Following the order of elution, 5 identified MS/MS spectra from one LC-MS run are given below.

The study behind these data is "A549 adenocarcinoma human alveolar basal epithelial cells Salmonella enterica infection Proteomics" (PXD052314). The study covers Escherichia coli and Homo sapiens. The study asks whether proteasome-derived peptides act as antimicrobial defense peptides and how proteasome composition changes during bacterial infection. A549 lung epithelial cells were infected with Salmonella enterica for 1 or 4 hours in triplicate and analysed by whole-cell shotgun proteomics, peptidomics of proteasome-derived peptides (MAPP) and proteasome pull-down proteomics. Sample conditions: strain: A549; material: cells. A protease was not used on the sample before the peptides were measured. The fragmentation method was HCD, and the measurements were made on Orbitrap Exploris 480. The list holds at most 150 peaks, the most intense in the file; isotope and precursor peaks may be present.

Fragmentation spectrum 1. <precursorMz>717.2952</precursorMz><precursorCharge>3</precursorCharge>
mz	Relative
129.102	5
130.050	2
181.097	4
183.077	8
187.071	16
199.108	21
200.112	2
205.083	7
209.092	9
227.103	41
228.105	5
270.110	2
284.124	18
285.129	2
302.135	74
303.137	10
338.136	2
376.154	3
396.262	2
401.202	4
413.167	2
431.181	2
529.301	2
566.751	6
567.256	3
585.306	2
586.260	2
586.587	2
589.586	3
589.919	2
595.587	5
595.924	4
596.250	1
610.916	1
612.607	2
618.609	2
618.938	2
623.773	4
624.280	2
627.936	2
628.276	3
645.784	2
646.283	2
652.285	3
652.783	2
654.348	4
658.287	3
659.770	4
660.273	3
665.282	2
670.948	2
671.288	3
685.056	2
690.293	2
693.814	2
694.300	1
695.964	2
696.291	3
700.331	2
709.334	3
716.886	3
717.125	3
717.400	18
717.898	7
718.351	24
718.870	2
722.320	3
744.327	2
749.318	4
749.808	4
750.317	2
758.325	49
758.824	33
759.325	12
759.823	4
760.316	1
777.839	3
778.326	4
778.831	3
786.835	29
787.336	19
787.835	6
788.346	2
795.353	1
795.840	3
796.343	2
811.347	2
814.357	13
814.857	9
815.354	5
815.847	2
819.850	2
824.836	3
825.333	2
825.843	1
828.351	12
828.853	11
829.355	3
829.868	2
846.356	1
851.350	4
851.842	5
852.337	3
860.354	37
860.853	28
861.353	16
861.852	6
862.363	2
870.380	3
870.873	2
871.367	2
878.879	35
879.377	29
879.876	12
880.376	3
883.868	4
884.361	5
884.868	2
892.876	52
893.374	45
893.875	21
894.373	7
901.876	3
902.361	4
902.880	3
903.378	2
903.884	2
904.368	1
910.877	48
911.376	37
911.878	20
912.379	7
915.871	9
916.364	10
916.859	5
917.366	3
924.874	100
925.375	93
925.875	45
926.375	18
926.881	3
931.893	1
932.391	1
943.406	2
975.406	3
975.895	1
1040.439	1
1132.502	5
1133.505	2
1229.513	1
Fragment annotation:
| m/z | ion |
|---|---|
| 205.083 | y2 +EG |
| 302.135 | y3 +P |
| 431.181 | y4 +E |
| 931.893 | y17^2+ |
| 975.406 | y18^2+ +S |
| 130.050 | b1 +(ac)-S |
| 1132.502 | b10 |
| 566.751 | b10^2+ |
| 623.773 | b11^2+ +N |
| 652.285 | b12^2+ +G |
| 758.325 | b14^2+ +PD |
| 786.835 | b15^2+ +G |
| 860.354 | b16^2+ +M(ox) |
| 924.874 | b17^2+ +E |
| 187.071 | y2-H2O |
| 284.124 | y3-H2O |
| 413.167 | y4-H2O |
| 943.406 | y18-CH4SO^2+ |
| 183.077 | b2-H2O |
| 270.110 | b3-H2O |
| 1229.513 | b11-NH3 |
| 749.318 | b14-H2O^2+ |
| 749.808 | b14-NH3^2+ |
| 777.839 | b15-H2O^2+ |
| 778.326 | b15-NH3^2+ |
| 851.350 | b16-H2O^2+ |
| 915.871 | b17-H2O^2+ |
| 695.964 | precursor-CH4SO^3+ |
| 199.108 | EP-CO internal |
| 209.092 | EP-H2O internal |
| 227.103 | EP internal |
| 200.112 | EP-CO internal M+1 |
| 228.105 | EP internal M+1 |
| 285.129 | y3-H2O M+1 |
| 303.137 | y3 M+1 |
| 567.256 | b10^2+ M+1 |
| 624.280 | b11^2+ M+1 |
| 652.783 | b12^2+ M+1 |
| 758.824 | b14^2+ M+1 |
| 759.325 | b14^2+ M+2 |
| 759.823 | b14^2+ M+3 |
| 778.831 | b15-NH3^2+ M+1 |
| 787.336 | b15^2+ M+1 |
| 787.835 | b15^2+ M+2 |
| 860.853 | b16^2+ M+1 |
| 861.353 | b16^2+ M+2 |
| 861.852 | b16^2+ M+3 |
| 916.364 | b17-H2O^2+ M+1 |
| 916.859 | b17-H2O^2+ M+2 |
| 917.366 | b17-H2O^2+ M+3 |
| 925.375 | b17^2+ M+1 |
| 925.875 | b17^2+ M+2 |
| 926.375 | b17^2+ M+3 |
| 932.391 | y17^2+ M+1 |
| 1133.505 | b10 M+1 |
Rank 1: (ac)-SASQDSRSRDNGPDGM(ox)EPEG
Confidence in the match: 0.99
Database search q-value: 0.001

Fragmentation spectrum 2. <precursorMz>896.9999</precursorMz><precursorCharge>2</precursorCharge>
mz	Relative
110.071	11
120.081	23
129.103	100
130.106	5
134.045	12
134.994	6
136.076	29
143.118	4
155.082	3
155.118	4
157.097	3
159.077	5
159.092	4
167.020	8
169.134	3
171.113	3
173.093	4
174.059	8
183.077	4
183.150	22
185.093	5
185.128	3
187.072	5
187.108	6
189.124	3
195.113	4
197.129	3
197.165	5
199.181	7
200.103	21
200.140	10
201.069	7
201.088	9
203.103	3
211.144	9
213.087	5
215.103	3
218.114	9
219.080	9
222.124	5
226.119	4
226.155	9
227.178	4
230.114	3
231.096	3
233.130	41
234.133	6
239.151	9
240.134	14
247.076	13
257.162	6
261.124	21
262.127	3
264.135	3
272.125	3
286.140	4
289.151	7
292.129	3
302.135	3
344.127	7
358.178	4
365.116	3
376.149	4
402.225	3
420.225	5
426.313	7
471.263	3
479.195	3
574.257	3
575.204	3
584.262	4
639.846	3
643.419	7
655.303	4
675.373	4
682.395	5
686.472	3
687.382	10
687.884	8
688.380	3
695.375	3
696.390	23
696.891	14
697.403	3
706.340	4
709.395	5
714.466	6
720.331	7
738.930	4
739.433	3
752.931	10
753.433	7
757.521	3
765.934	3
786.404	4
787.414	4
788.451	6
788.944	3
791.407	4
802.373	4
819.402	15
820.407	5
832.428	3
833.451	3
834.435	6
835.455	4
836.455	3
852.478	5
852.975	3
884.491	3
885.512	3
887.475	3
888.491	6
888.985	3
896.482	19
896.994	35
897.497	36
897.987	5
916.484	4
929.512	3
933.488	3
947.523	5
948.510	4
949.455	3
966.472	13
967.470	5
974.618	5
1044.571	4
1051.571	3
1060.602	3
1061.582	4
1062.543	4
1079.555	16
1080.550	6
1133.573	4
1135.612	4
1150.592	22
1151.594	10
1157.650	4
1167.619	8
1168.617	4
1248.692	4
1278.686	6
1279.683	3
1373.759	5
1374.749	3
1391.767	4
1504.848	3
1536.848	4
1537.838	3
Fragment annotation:
| m/z | ion |
|---|---|
| 218.114 | y2 +QA |
| 289.151 | y3 +A |
| 643.419 | y6 +KLI |
| 1536.848 | y14 |
| 257.162 | b2 +KQ |
| 420.225 | b3 +Y |
| 720.331 | b6 +GNE |
| 819.402 | b7 +V |
| 966.472 | b8 +F |
| 1079.555 | b9 +L |
| 1150.592 | b10 +A |
| 1278.686 | b11 +K |
| 639.846 | b11^2+ |
| 1391.767 | b12 +L |
| 696.390 | b12^2+ |
| 1504.848 | b13 +I |
| 752.931 | b13^2+ |
| 788.451 | b14^2+ +A |
| 852.478 | b15^2+ +Q |
| 200.103 | y2-H2O |
| 201.088 | y2-NH3 |
| 272.125 | y3-NH3 |
| 239.151 | b2-H2O |
| 240.134 | b2-NH3 |
| 802.373 | b7-NH3 |
| 1133.573 | b10-NH3 |
| 791.407 | a7 |
| 888.491 | precursor-NH3^2+ |
| 120.081 | immonium F |
| 136.076 | immonium Y |
| 696.891 | b12^2+ M+1 |
| 753.433 | b13^2+ M+1 |
| 820.407 | b7 M+1 |
| 852.975 | b15^2+ M+1 |
| 888.985 | precursor-NH3^2+ M+1 |
| 967.470 | b8 M+1 |
| 1080.550 | b9 M+1 |
| 1151.594 | b10 M+1 |
| 1279.683 | b11 M+1 |
Rank 1: KQYGNEVFLAKLIAQA
Confidence in the match: 0.99
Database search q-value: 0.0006

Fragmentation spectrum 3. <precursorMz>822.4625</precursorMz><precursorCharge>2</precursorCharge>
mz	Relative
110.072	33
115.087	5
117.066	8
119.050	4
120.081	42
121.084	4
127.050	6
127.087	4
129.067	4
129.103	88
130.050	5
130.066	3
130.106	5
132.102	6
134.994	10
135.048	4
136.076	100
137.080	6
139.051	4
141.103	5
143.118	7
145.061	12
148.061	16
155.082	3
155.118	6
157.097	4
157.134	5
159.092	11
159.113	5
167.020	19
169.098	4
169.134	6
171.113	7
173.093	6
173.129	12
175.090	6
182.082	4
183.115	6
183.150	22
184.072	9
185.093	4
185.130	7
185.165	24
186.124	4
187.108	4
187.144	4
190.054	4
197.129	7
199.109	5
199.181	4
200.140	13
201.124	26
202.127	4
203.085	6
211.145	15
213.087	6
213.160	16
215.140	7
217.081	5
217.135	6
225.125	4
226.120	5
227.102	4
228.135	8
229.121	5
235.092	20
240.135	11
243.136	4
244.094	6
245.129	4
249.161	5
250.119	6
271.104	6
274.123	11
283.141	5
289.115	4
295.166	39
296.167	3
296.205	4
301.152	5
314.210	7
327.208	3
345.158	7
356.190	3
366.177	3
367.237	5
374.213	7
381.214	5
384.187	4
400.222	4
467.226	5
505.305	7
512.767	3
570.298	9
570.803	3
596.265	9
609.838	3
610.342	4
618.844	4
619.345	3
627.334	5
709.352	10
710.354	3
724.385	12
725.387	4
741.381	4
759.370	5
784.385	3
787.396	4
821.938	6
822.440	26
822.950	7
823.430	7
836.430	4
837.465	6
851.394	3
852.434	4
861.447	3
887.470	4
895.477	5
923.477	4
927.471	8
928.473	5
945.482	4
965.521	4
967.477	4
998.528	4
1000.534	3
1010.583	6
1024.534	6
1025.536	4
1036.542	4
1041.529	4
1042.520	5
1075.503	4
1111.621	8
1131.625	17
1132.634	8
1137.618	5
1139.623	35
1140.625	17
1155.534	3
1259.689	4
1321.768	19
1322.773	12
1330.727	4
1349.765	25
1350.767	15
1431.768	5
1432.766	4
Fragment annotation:
| m/z | ion |
|---|---|
| 132.102 | y1 +L |
| 295.166 | y2 +Y |
| 505.305 | y4 +PI |
| 1131.625 | y9 |
| 1259.689 | y10 +Q |
| 1330.727 | y11 +A |
| 1431.768 | y12 +T |
| 213.160 | b2 +VL |
| 314.210 | b3 +T |
| 1010.583 | b9 |
| 1139.623 | b10 +E |
| 618.844 | b11^2+ +P |
| 1349.765 | b12 +I |
| 367.237 | b4-H2O |
| 609.838 | b11-H2O^2+ |
| 185.165 | a2 |
| 1321.768 | a12 |
| 283.141 | TAQ-H2O internal |
| 301.152 | TAQ internal |
| 627.334 | PRLME internal |
| 724.385 | PRLMEP internal |
| 136.076 | immonium Y |
| 137.080 | immonium Y M+1 |
| 296.167 | y2 M+1 |
| 610.342 | b11-H2O^2+ M+1 |
| 619.345 | b11^2+ M+1 |
| 725.387 | PRLMEP internal M+1 |
| 1132.634 | y9 M+1 |
| 1140.625 | b10 M+1 |
| 1322.773 | a12 M+1 |
| 1350.767 | b12 M+1 |
| 1432.766 | y12 M+1 |
Rank 1: VLTAQPRLMEPIYL
Confidence in the match: 0.99
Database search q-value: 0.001

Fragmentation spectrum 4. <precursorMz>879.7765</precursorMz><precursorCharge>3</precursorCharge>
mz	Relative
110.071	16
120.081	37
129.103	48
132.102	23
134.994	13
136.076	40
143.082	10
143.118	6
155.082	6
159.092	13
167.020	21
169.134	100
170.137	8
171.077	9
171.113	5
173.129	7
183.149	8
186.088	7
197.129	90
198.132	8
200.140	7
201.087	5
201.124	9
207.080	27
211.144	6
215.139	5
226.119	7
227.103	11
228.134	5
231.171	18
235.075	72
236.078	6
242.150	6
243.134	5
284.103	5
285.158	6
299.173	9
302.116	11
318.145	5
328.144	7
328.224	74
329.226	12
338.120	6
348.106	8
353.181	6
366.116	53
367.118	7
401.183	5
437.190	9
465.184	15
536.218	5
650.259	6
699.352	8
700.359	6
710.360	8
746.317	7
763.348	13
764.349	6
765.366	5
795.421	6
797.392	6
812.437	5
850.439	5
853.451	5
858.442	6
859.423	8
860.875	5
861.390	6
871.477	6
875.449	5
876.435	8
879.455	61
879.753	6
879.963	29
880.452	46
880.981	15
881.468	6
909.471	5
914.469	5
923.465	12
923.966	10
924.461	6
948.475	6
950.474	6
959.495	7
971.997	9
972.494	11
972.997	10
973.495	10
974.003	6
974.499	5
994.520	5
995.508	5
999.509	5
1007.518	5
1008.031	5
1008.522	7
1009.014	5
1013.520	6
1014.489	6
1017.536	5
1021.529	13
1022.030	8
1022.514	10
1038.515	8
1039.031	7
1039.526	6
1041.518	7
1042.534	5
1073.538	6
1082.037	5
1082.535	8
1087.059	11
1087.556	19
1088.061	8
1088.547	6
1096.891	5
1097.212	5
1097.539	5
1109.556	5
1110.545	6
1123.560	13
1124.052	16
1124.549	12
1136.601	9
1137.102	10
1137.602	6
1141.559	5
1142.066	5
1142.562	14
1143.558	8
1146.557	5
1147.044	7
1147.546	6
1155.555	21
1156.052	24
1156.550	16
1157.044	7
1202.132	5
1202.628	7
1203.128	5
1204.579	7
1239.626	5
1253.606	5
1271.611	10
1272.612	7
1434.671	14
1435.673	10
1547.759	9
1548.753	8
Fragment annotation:
| m/z | ion |
|---|---|
| 132.102 | y1 +I |
| 231.171 | y2 +V |
| 328.224 | y3 +P |
| 1038.515 | y9 |
| 994.520 | y16^2+ |
| 1087.059 | y18^2+ +AN |
| 1136.601 | y19^2+ +V |
| 1202.132 | y20^2+ +M |
| 235.075 | b2 +M(ox)S |
| 366.116 | b3 +M |
| 465.184 | b4 +V |
| 536.218 | b5 +A |
| 650.259 | b6 +N |
| 763.348 | b7 +L |
| 876.435 | b8 +L |
| 1155.555 | b19^2+ |
| 1253.606 | b21^2+ +PV |
| 171.077 | b2-CH4SO |
| 302.116 | b3-CH4SO |
| 348.106 | b3-H2O |
| 401.183 | b4-CH4SO |
| 699.352 | b7-CH4SO |
| 746.317 | b7-NH3 |
| 812.437 | b8-CH4SO |
| 950.474 | b16-NH3^2+ |
| 1082.037 | b18-H2O^2+ |
| 1146.557 | b19-H2O^2+ |
| 1147.044 | b19-NH3^2+ |
| 207.080 | a2 |
| 338.120 | a3 |
| 437.190 | a4 |
| 858.442 | precursor-CH4SO^3+ |
| 285.158 | VAN internal |
| 299.173 | ANL internal |
| 318.145 | GPY internal |
| 120.081 | immonium F |
| 136.076 | immonium Y |
| 236.078 | b2 M+1 |
| 329.226 | y3 M+1 |
| 367.118 | b3 M+1 |
| 700.359 | b7-CH4SO M+1 |
| 764.349 | b7 M+1 |
| 1039.526 | y9 M+1 |
| 1082.535 | b18-H2O^2+ M+1 |
| 1087.556 | y18^2+ M+1 |
| 1088.061 | y18^2+ M+2 |
| 1137.102 | y19^2+ M+1 |
| 1137.602 | y19^2+ M+2 |
| 1147.546 | b19-NH3^2+ M+1 |
| 1156.052 | b19^2+ M+1 |
| 1156.550 | b19^2+ M+2 |
| 1157.044 | b19^2+ M+3 |
| 1202.628 | y20^2+ M+1 |
| 1203.128 | y20^2+ M+2 |
Rank 1: M(ox)SMVANLLYEKRFGPYYTEPVI
Confidence in the match: 0.95
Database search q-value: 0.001

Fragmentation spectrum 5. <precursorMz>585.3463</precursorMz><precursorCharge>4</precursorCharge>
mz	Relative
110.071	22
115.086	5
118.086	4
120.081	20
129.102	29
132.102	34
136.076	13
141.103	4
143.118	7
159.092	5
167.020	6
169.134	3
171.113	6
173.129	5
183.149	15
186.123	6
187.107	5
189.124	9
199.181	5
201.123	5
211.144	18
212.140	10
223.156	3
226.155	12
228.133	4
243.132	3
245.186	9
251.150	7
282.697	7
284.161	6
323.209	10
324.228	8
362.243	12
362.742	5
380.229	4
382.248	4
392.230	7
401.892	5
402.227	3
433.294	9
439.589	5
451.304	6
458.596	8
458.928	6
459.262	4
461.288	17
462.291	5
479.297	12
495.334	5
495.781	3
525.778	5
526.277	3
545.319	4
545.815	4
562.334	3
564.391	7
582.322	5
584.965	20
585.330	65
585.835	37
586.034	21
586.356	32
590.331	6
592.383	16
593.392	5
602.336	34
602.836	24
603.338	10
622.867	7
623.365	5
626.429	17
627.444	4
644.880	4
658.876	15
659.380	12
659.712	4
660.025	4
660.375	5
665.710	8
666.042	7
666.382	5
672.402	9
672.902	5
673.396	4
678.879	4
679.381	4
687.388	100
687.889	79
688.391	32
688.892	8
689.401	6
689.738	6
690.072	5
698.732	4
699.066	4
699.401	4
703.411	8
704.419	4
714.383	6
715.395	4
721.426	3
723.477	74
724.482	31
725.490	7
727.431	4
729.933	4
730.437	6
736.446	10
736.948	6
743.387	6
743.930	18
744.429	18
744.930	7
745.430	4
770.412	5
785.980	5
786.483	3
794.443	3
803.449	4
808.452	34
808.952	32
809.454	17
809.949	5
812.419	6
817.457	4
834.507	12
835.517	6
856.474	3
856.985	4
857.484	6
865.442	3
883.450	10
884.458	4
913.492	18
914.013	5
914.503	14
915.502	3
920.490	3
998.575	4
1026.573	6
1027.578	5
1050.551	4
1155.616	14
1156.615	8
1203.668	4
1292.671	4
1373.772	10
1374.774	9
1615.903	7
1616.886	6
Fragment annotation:
| m/z | ion |
|---|---|
| 132.102 | y1 +L |
| 245.186 | y2 +L |
| 626.429 | y6 |
| 723.477 | y7 +P |
| 362.243 | y7^2+ |
| 211.144 | b2 +PL |
| 324.228 | b3 +L |
| 461.288 | b4 +H |
| 687.388 | b6 +PE |
| 495.781 | b8^2+ +RF |
| 545.319 | b9^2+ +V |
| 1203.668 | b10 +N |
| 602.336 | b10^2+ |
| 401.892 | b10^3+ |
| 658.876 | b11^2+ +L |
| 439.589 | b11^3+ |
| 1373.772 | b12 +G |
| 458.596 | b12^3+ |
| 743.930 | b13^2+ +I |
| 1615.903 | b14 +E |
| 808.452 | b14^2+ |
| 856.985 | b15^2+ +P |
| 665.710 | b18^3+ +PKG |
| 698.732 | b19^3+ +V |
| 834.507 | y8-H2O |
| 678.879 | b12-NH3^2+ |
| 183.149 | a2 |
| 433.294 | a4 |
| 143.118 | LG-CO internal |
| 171.113 | LG internal |
| 186.123 | KG internal |
| 223.156 | LH-CO internal |
| 226.155 | PK internal |
| 228.133 | NL internal |
| 243.132 | IE internal |
| 251.150 | LH internal |
| 323.209 | PPK internal |
| 380.229 | PPKG internal |
| 382.248 | PKGV internal |
| 479.297 | PPKGV internal |
| 592.383 | PPKGVL internal |
| 743.387 | PERFVN internal |
| 110.071 | immonium H |
| 120.081 | immonium F |
| 362.742 | y7^2+ M+1 |
| 402.227 | b10^3+ M+1 |
| 458.928 | b12^3+ M+1 |
| 459.262 | b12^3+ M+2 |
| 462.291 | b4 M+1 |
| 602.836 | b10^2+ M+1 |
| 603.338 | b10^2+ M+2 |
| 659.380 | b11^2+ M+1 |
| 666.042 | b18^3+ M+1 |
| 666.382 | b18^3+ M+2 |
| 679.381 | b12-NH3^2+ M+1 |
| 688.391 | b6 M+1 |
| 699.066 | b19^3+ M+1 |
| 699.401 | b19^3+ M+2 |
| 724.482 | y7 M+1 |
| 725.490 | y7 M+2 |
| 744.429 | b13^2+ M+1 |
| 744.930 | b13^2+ M+2 |
| 745.430 | b13^2+ M+3 |
| 808.952 | b14^2+ M+1 |
| 809.454 | b14^2+ M+2 |
| 809.949 | b14^2+ M+3 |
| 835.517 | y8-H2O M+1 |
| 857.484 | b15^2+ M+1 |
| 1374.774 | b12 M+1 |
Rank 1: PLLHPERFVNLGIEPPKGVLL
Confidence in the match: 0.99
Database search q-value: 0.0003